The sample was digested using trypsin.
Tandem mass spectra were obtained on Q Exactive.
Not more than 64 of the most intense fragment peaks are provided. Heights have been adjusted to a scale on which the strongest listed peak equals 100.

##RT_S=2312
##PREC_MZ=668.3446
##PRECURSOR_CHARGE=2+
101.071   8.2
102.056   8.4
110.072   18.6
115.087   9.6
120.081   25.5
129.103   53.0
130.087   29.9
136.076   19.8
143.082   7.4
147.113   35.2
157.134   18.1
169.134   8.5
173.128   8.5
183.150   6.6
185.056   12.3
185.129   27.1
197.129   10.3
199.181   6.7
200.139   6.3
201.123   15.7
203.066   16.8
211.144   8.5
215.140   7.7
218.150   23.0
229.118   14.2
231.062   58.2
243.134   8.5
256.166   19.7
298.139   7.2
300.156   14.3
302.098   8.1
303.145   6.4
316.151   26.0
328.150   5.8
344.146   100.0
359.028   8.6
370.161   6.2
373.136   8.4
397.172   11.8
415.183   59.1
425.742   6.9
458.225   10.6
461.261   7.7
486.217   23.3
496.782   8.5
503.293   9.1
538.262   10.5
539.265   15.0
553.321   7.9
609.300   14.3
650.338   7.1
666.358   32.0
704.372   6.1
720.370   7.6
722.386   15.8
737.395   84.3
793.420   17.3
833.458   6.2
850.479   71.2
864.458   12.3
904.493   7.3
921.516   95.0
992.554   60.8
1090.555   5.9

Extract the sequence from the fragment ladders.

A precursor at m/z 668.3446 with charge 2+ means a neutral mass of 1334.675 Da.

y ions in order from the C-terminus, measured from water plus a proton (19.018):
y1 147.113: +128.095 = K
y2 218.150: +71.037 = A
y4 503.293: +285.143 = possibly E + R, or V + W (order not shown)
y5 666.358: +163.065 = Y
y6 737.395: +71.037 = A
y7 850.479: +113.084 = L/I
y8 921.516: +71.037 = A
y9 992.554: +71.038 = A
Mass difference, last y ion to MH+: 343.13 = residues left unassigned

b series (read from the N-terminus; start 1.007, a proton):
b2 231.062: +230.055 = tentatively D + D
b3 344.146: +113.084 = L/I
b4 415.183: +71.037 = A
b5 486.217: +71.034 = A

Reading, N- to C-terminus: [gap 230.055]LAALAY[gap 285.143]AK (unresolved stretches are given as masses). L stands for leucine or isoleucine, which have the same mass.

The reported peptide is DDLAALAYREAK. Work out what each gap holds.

230.055 = DD (calculated 230.054)
285.143 = RE (calculated 285.144)
The peptide's calculated mass is 1334.683 Da.

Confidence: highly likely
Peak labels: 102.056 = imm. E, 115.087 = AA-CO internal, 129.103 = y1-H2O, 130.087 = y1-NH3, 136.076 = imm. Y, 143.082 = AA internal, 147.113 = y1, 157.134 = LA-CO internal, 185.129 = LA internal, 200.139 = y2-H2O, 201.123 = y2-NH3, 203.066 = a2, 218.150 = y2, 229.118 = DL internal, 231.062 = b2, 256.166 = LAA internal, 300.156 = DLA internal, 316.151 = a3, 344.146 = b3, 397.172 = b4-H2O, 415.183 = b4, 425.742 = y7++, 458.225 = a5, 461.261 = y8++, 486.217 = b5, 496.782 = y9++, 503.293 = y4, 553.321 = y10++, 666.358 = y5, 720.370 = y6-NH3, 737.395 = y6, 833.458 = y7-NH3, 850.479 = y7, 904.493 = y8-NH3, 921.516 = y8, 992.554 = y9